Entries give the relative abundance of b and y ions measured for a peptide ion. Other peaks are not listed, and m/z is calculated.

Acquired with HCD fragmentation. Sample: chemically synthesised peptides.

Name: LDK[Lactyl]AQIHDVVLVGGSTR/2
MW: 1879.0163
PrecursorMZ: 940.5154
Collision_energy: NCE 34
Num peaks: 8
175.119 63 y1
229.118 20 b2
420.220 14 y4
477.242 100 y5
576.310 61 y6
689.394 82 y7
741.414 21 b6
788.462 91 y8

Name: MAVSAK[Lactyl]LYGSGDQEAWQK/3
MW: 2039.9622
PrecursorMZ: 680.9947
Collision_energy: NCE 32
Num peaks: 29
147.113 100 y1
203.085 88 b2
275.171 52 y2
330.673 19 b6 2+
331.169 22 y5 2+
387.215 33 b7 2+
389.185 26 b4
395.198 17 y6 2+
460.222 31 b5
461.251 60 y3
497.257 1 b9 2+
524.738 4 y9 2+
532.288 56 y4
540.773 3 b10 2+
660.339 48 b6
661.330 50 y5
690.827 1 b13 2+
773.423 44 b7
789.389 34 y6
791.381 4 y13 2+
936.486 3 b8
955.468 1 y17 2+
961.437 53 y8
993.507 1 b9
1048.469 37 y9
1105.491 69 y10
1268.554 32 y11
1381.638 2 y12
1581.754 1 y13

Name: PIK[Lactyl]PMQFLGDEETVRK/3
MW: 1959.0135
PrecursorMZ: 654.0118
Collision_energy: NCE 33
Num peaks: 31
147.113 7 y1
211.144 6 b2
254.660 7 b4 2+
303.214 3 y2
320.180 5 b5 2+
381.211 3 y6 2+
384.210 9 b6 2+
402.282 3 y3
411.260 43 b3
438.725 2 y7 2+
457.744 5 b7 2+
467.235 9 y8 2+
503.330 8 y4
508.313 7 b4
523.777 7 y9 2+
597.312 4 y10 2+
632.373 14 y5
639.353 20 b5
726.861 2 y12 2+
761.415 27 y6
767.412 43 b6
775.388 20 y13 2+
875.446 12 y14 2+
876.442 16 y7
914.480 27 b7
933.464 100 y8
1046.548 32 y9
1193.616 19 y10
1321.675 5 y11
1452.715 3 y12
1549.768 2 y13

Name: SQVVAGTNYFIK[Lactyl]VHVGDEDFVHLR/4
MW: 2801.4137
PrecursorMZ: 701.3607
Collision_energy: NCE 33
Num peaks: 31
175.119 19 y1
216.098 100 b2
288.203 6 y2
315.166 42 b3
336.203 2 y5 2+
414.235 8 b4
425.262 9 y3
485.272 1 b5
524.330 4 y4
579.309 2 y14 3+
593.796 2 y10 2+
628.332 2 y15 3+
662.326 21 y11 2+
671.399 12 y5
711.860 8 y12 2+
740.396 2 b13 2+
786.426 4 y6
811.918 23 y13 2+
868.460 32 y14 2+
915.468 9 y7
941.994 35 y15 2+
1023.526 17 y16 2+
1080.547 12 y17 2+
1087.517 45 y9
1131.071 2 y18 2+
1159.582 6 y19 2+
1186.585 26 y10
1195.100 8 y20 2+
1323.644 29 y11
1422.712 10 y12
1622.828 6 y13

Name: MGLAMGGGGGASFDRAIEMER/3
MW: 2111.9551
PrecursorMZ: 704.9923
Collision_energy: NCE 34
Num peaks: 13
175.119 100 y1
189.069 43 b2
302.153 26 b3
373.190 16 b4
435.202 9 y3
452.737 17 y7 2+
748.352 10 y14 2+
748.366 10 y6
776.862 17 y15 2+
805.373 54 y16 2+
870.893 24 y17 2+
906.412 13 y18 2+
1436.641 9 b16

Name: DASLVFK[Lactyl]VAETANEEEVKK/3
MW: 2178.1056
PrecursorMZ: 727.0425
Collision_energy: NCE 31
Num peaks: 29
147.113 73 y1
187.071 100 b2
274.103 61 b3
275.208 30 y2
374.276 5 y3
387.187 51 b4
438.227 8 y7 2+
486.256 19 b5
503.319 13 y4
588.791 2 y10 2+
624.309 13 y11 2+
632.361 11 y5
633.324 3 b6
673.844 17 y12 2+
709.862 3 b13 2+
761.404 19 y6
773.902 21 y13 2+
833.440 14 b7
847.436 43 y14 2+
875.447 24 y7
896.970 18 y15 2+
932.509 15 b8
946.484 26 y8
953.512 2 y16 2+
997.028 12 y17 2+
1047.532 38 y9
1176.574 47 y10
1247.611 62 y11
1346.680 58 y12

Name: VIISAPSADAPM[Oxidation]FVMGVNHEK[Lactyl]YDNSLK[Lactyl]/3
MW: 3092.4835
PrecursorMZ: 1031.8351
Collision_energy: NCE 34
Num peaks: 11
213.160 100 b2
326.244 14 b3
413.276 10 b4
1085.003 19 y17 2+
1120.522 9 y18 2+
1140.542 15 y8
1277.601 8 y9
1305.596 25 y22 2+
1391.644 16 y10
1547.734 23 y12
1678.774 11 y13

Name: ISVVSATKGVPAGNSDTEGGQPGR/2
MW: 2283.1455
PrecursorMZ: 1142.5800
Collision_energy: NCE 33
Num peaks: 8
175.119 5 y1
300.192 4 b3
329.193 11 y3
571.295 8 y6
801.385 14 y8
1174.508 5 y12
1342.598 100 y14
1498.688 17 y16

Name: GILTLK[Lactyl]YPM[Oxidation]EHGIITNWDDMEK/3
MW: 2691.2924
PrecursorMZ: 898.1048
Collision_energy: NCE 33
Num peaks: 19
147.113 100 y1
171.113 20 b2
276.155 70 y2
284.197 13 b3
385.245 14 b4
407.196 91 y3
522.223 98 y4
553.302 11 b9 2+
637.250 40 y5
686.352 6 b11 2+
714.863 10 b12 2+
729.838 60 y12 2+
771.405 7 b13 2+
794.359 9 y13 2+
823.329 22 y6
937.372 23 y7
1038.420 57 y8
1458.668 20 y12
1587.711 29 y13

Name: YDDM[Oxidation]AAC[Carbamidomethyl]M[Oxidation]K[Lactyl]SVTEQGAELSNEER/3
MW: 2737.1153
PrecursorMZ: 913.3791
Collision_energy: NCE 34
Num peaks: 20
175.119 30 y1
304.162 20 y2
394.124 13 b3
433.204 5 y3
541.160 7 b4
547.247 21 y4
566.765 3 y10 2+
612.197 11 b5
634.279 54 y5
683.234 13 b6
747.363 47 y6
876.406 52 y7
947.443 30 y8
948.436 11 y16 2+
1004.464 100 y9
1132.523 39 y10
1261.566 29 y11
1362.613 37 y12
1461.682 5 y13
1548.714 8 y14